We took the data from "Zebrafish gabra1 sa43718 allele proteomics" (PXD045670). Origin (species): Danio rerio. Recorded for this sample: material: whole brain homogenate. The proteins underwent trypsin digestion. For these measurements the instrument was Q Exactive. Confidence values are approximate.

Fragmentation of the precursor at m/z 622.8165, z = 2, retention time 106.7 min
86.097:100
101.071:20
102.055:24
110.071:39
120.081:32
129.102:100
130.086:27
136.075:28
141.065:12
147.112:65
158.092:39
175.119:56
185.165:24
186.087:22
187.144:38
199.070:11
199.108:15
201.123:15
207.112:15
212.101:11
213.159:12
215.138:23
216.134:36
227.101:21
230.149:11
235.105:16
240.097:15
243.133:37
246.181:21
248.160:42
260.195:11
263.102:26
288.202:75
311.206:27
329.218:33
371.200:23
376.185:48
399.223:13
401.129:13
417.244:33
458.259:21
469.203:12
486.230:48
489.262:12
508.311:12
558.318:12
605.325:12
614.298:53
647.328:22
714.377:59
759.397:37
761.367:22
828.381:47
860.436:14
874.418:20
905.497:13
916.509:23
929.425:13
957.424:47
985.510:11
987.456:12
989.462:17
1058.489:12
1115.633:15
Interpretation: RVDDLNDEIR, 0.99
Chemical formula: C50H85N17O20 | Mass error: +2.2 ppm | Bond coverage: 5 of 9 | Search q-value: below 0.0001 | Protein's organism: Danio rerio | Measured neutral mass: 1243.618 Da | Stretches of unproven order: R1-D3, L5-D7
Annotation:
86.097:100 imm(L/I)
101.071:20 none
102.055:24 imm(E)
110.071:39 none
120.081:32 none
129.102:100 none
130.086:27 none
136.075:28 none
141.065:12 none
147.112:65 none
158.092:39 y1-NH3
175.119:56 y1
185.165:24 none
186.087:22 none
187.144:38 none
199.070:11 none
199.108:15 none
201.123:15 none
207.112:15 none
212.101:11 none
213.159:12 none
215.138:23 none
216.134:36 none
227.101:21 none
230.149:11 none
235.105:16 none
240.097:15 none
243.133:37 none
246.181:21 none
248.160:42 none
260.195:11 none
263.102:26 none
288.202:75 y2
311.206:27 none
329.218:33 none
371.200:23 b3
376.185:48 none
399.223:13 none
401.129:13 none
417.244:33 y3
458.259:21 none
469.203:12 b4-NH3
486.230:48 b4
489.262:12 none
508.311:12 none
558.318:12 none
605.325:12 none
614.298:53 parent-NH3++
647.328:22 none
714.377:59 none
759.397:37 y6
761.367:22 none
828.381:47 b7
860.436:14 none
874.418:20 y7
905.497:13 none
916.509:23 none
929.425:13 a8
957.424:47 b8
985.510:11 none
987.456:12 none
989.462:17 none
1058.489:12 none
1115.633:15 none